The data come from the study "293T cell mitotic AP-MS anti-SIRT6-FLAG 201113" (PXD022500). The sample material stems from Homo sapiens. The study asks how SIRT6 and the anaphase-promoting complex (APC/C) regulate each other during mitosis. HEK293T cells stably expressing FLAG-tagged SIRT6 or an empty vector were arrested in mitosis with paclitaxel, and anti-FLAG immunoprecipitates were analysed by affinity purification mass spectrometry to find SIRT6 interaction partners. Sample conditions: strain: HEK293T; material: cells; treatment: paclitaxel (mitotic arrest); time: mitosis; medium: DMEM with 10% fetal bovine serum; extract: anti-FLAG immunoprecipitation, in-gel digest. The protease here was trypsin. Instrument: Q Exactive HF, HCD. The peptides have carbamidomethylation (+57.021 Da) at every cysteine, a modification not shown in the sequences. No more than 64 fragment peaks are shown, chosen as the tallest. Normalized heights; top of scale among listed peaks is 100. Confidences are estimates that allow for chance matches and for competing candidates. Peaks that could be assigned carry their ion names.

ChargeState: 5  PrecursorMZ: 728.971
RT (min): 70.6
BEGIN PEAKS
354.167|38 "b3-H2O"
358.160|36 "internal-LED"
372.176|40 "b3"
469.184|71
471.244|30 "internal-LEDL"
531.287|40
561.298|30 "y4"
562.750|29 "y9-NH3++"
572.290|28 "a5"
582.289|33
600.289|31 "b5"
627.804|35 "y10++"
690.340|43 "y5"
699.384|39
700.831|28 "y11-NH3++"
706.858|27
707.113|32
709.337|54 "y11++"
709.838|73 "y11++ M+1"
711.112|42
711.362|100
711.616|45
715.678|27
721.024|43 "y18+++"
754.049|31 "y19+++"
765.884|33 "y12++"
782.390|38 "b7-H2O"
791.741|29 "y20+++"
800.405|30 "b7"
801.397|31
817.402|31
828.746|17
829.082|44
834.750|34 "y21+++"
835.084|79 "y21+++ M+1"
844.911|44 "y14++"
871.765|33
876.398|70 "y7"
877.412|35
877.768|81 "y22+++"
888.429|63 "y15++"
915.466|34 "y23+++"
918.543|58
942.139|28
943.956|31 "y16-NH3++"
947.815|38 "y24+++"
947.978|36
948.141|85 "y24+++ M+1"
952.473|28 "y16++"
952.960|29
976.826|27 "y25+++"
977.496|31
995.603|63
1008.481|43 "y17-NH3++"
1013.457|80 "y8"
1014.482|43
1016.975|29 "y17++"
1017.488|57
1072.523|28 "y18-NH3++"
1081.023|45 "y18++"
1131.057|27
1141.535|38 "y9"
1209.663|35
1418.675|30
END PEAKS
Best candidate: ELEDLLSPLEELVKEQSGTIYLQHADEEREK, 0.99
Mods: none; Order not fixed by the main ion series: E1-E3, D4-L5, G18-T19, A25-D26, E28-K31